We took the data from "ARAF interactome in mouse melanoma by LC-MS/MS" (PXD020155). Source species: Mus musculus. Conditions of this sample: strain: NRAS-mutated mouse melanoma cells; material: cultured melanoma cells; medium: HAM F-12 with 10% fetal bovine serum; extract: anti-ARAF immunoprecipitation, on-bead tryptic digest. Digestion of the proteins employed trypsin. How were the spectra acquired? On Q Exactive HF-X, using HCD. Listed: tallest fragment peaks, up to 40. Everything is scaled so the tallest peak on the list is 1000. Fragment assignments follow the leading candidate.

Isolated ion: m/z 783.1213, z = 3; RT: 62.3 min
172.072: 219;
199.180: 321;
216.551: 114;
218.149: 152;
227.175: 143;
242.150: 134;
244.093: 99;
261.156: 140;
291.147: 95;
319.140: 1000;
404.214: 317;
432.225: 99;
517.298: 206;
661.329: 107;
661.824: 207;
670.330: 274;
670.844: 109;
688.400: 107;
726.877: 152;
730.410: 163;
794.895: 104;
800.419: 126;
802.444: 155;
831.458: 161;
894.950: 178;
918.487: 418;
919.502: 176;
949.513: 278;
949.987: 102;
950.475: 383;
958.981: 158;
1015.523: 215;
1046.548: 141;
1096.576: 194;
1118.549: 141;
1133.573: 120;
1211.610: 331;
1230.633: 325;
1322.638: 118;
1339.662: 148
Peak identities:
- y12-NH3 2+, 726.88
Candidate sequences:
1) RRELLPLIYHHLLQAGYVR, tentative
Neutral mass: 2346.342 Da
Probably mixed in: NGFIQSLKDDPSQSTNVLGEAK, 3+, precursor 783.40. Ions: b2 172.07, y2 218.15, b3 319.14, y4 404.21, b4 432.23, y5 517.30, y7 730.41, y8 831.46, y9 918.49, y10 1046.55, b10 1118.55, y11 1133.57, y12 1230.63